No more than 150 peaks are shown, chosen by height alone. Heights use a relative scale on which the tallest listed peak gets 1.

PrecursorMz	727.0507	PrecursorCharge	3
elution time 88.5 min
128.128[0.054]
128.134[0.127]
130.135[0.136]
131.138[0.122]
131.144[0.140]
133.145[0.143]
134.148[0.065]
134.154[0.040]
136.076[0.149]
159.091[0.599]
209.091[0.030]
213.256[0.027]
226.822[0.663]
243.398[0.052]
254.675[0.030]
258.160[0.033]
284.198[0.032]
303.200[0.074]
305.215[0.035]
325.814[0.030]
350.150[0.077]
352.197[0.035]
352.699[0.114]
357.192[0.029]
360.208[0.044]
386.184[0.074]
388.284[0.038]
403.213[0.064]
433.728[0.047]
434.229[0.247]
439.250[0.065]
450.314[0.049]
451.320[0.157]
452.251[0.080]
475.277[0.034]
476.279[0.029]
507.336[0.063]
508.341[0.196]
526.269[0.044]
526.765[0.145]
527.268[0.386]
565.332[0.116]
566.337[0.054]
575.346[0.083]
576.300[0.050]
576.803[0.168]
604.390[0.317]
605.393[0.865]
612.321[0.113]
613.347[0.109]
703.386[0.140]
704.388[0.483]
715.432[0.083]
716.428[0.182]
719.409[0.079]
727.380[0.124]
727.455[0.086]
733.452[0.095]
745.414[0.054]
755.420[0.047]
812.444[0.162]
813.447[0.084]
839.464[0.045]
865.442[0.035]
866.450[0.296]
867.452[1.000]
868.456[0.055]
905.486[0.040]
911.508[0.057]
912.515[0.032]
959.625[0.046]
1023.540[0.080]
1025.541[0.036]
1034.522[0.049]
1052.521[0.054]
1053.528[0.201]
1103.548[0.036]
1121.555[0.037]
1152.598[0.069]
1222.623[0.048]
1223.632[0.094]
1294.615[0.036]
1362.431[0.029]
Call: (tmtpro)-M(ox)LPGWESFVGAAPIPMR, probability 99%
Mods: a TMTpro tag on the N-terminus and oxidation on M1
Elemental formula: C94[13C]7H156N22[15N]2O25S2
Calculated mass: 2178.1290 Da
Observed mass: 2178.130 Da
Labelled peaks: 159.09 = imm W | 812.44 = y8+ | 133.15 = reporter ion | 131.14 = reporter ion | 130.14 = reporter ion | 128.13 = reporter ion | 131.14 = reporter ion | 565.33 = b2+ | 613.35 = y5+ | 813.45 = y8+ iso1 | 452.25 = b1+ | 719.41 = b4+ | 386.18 = y3-NH3+ | 134.15 = reporter ion | 403.21 = y3+ | 911.51 = y9+ | 128.13 = reporter ion | 566.34 = b2+ iso1 | 1034.52 = b6+ | 755.42 = y7+ | 134.15 = reporter ion | 905.49 = b5+ | 1121.56 = b7+ | 1103.55 = b7-H2O+ | 305.22 = whole tag | 912.52 = y9+ iso1

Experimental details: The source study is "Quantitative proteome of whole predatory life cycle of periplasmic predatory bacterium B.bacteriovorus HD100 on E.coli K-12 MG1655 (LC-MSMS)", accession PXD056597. Species: Bdellovibrio bacteriovorus HD100. Sample details: strain: HD100 and K-12 MG1655; material: cell pellet; genotype: wild type; medium: Ca/HEPES buffer. For digestion, trypsin was used. Tandem mass spectra were obtained on Orbitrap Fusion Lumos.